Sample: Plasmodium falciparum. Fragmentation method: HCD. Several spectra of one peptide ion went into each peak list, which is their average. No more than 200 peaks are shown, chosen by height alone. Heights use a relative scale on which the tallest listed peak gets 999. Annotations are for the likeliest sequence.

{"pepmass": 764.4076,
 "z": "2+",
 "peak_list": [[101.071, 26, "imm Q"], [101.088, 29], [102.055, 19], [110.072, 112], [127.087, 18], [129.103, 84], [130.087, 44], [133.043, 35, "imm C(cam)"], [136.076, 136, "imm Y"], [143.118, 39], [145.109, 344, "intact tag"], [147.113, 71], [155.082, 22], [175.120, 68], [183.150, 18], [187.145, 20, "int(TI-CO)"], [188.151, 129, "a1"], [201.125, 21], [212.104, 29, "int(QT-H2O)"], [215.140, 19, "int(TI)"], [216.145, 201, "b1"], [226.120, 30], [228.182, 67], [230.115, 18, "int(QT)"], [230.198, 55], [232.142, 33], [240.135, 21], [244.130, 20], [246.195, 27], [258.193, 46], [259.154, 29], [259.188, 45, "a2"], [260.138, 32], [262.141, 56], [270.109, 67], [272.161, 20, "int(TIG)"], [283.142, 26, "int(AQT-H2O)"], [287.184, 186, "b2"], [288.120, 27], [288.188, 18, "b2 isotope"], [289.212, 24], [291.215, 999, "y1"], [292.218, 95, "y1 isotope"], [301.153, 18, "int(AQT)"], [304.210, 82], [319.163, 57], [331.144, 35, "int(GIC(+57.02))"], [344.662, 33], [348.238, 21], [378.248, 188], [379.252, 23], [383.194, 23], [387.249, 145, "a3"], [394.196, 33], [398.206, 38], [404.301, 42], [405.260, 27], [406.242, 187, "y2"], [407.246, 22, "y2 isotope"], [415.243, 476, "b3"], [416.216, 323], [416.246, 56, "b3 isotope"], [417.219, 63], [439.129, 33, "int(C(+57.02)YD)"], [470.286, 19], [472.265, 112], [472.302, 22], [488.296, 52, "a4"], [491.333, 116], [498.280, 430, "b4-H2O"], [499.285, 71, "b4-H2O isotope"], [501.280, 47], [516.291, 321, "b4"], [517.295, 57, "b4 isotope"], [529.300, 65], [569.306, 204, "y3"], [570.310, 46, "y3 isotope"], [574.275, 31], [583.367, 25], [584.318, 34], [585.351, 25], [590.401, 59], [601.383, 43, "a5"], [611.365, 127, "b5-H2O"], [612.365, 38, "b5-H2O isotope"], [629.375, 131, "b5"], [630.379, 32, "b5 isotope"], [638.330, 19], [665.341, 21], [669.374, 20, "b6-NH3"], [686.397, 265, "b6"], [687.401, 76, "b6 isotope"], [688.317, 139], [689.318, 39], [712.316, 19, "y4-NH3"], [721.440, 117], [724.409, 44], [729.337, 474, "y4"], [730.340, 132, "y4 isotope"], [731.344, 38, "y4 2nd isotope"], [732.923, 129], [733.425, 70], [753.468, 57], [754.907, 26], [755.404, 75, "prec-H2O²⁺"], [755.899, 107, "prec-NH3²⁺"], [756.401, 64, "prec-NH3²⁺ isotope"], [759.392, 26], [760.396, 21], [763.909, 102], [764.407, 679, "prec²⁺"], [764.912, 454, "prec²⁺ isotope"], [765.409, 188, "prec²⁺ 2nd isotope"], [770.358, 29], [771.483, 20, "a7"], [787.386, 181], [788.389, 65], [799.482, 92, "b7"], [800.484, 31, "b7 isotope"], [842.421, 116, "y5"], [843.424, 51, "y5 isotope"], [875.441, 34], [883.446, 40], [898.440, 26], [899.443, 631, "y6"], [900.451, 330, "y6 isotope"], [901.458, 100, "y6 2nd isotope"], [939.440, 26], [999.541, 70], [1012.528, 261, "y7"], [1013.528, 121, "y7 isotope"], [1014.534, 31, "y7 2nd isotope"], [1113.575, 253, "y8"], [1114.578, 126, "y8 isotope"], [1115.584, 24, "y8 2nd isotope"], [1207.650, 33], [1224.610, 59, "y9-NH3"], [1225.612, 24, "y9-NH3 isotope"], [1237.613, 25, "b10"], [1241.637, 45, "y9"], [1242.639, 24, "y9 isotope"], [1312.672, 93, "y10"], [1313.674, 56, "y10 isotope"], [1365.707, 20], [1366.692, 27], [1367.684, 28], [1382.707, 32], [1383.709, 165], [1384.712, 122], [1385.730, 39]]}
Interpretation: (+144.10)-AAQTIGIC(+57.02)YDK(+144.10)
Confidence: firm
Modified residues: an iTRAQ 4-plex tag on the N-terminus, carbamidomethylation on C8 and an iTRAQ 4-plex tag on K11 | Theoretical neutral mass: 1526.8006 Da | Explained intensity: 70% | Bond coverage: 10 of 10 | Residues the ladder does not order: none